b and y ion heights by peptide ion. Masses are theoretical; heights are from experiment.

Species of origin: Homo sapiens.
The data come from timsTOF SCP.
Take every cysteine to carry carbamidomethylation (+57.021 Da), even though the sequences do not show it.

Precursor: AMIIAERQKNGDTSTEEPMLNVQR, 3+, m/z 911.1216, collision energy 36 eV
* 303.178  65 y(2)
* 316.169  65 b(3)
* 429.237  76 y(7) 2+
* 500.290  57 b(5)
* 516.289  45 y(4)
* 578.319  61 b(10) 2+
* 629.333  67 b(6)
* 629.373  41 y(5)
* 664.343  65 b(12) 2+
* 758.383  16 b(14) 2+
* 760.413  34 y(6)
* 785.434  25 b(7)
* 808.907  60 b(15) 2+
* 857.466  100 y(7)
* 873.428  43 b(16) 2+
* 937.949  60 b(17) 2+
* 986.476  31 b(18) 2+
* 986.509  11 y(8)
* 1041.587  27 b(9)
* 1115.551  39 y(9)
* 1152.056  41 y(20) 2+
* 1303.631  33 y(11)

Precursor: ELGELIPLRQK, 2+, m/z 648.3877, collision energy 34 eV
* 243.134  25 b(2)
* 300.155  69 b(3)
* 429.198  28 b(4)
* 431.272  33 y(3)
* 542.282  33 b(5)
* 641.409  100 y(5)
* 754.493  36 y(6)
* 867.577  32 y(7)
* 996.620  12 y(8)
* 1053.641  23 y(9)

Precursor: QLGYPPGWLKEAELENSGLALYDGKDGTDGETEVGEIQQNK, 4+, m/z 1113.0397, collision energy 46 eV
* 299.171  73 b(3)
* 389.214  51 y(3)
* 462.235  74 b(4)
* 517.273  71 y(4)
* 522.770  100 y(9) 2+
* 559.287  58 b(5)
* 635.335  56 b(11) 2+
* 759.400  11 y(6)
* 816.421  34 y(7)
* 915.489  37 y(8)
* 952.945  68 y(18) 2+
* 1148.532  69 y(21) 2+
* 1184.051  79 y(22) 2+
* 1365.692  10 b(25) 2+

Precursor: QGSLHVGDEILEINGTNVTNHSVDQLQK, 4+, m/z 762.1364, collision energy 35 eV
* 275.171  17 y(2)
* 311.669  68 b(6) 2+
* 397.693  100 b(8) 2+
* 462.215  59 b(9) 2+
* 477.754  54 y(8) 2+
* 516.314  34 y(4)
* 518.757  63 b(10) 2+
* 523.262  69 b(5)
* 575.299  92 b(11) 2+
* 585.299  72 y(10) 2+
* 622.331  30 b(6)
* 631.341  44 y(5)
* 634.833  67 y(11) 2+
* 639.820  65 b(12) 2+
* 679.352  45 b(7)
* 691.855  39 y(12) 2+
* 696.362  48 b(13) 2+
* 742.379  28 y(13) 2+
* 770.889  78 y(14) 2+
* 794.379  39 b(8)
* 817.441  53 y(7)
* 827.911  63 y(15) 2+
* 832.418  25 b(16) 2+
* 884.453  44 y(16) 2+
* 889.439  30 b(17) 2+
* 923.422  58 b(9)
* 948.974  97 y(17) 2+
* 954.500  32 y(8)
* 989.497  22 b(19) 2+
* 1005.516  44 y(18) 2+
* 1036.506  36 b(10)
* 1169.591  37 y(10)
* 1268.659  54 y(11)

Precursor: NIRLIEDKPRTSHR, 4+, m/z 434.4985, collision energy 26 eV
* 312.178  48 y(2)
* 370.227  52 b(6) 2+
* 377.209  85 y(6) 2+
* 384.235  61 b(3)
* 399.210  56 y(3)
* 441.257  100 y(7) 2+
* 491.788  96 b(8) 2+
* 497.319  77 b(4)
* 498.770  88 y(8) 2+
* 500.258  58 y(4)
* 563.292  59 y(9) 2+
* 610.404  60 b(5)
* 619.834  54 y(10) 2+
* 676.376  21 y(11) 2+
* 712.404  49 b(12) 2+
* 739.446  24 b(6)
* 1238.660  27 y(10)

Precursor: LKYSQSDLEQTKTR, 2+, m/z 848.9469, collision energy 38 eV
* 405.250  100 b(3)
* 762.410  76 y(6)
* 875.495  87 y(7)
* 1077.553  85 y(9)
* 1455.707  46 y(12)

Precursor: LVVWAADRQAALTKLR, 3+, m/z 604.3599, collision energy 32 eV
* 213.160  17 b(2)
* 288.203  31 y(2)
* 312.228  16 b(3)
* 517.346  27 y(4)
* 520.288  51 b(9) 2+
* 528.835  100 y(9) 2+
* 586.349  28 y(10) 2+
* 591.325  69 b(11) 2+
* 621.867  70 y(11) 2+
* 630.430  23 y(5)
* 657.386  42 y(12) 2+
* 698.391  14 b(13) 2+
* 701.467  34 y(6)
* 750.426  39 y(13) 2+
* 799.960  45 y(14) 2+
* 849.494  41 y(15) 2+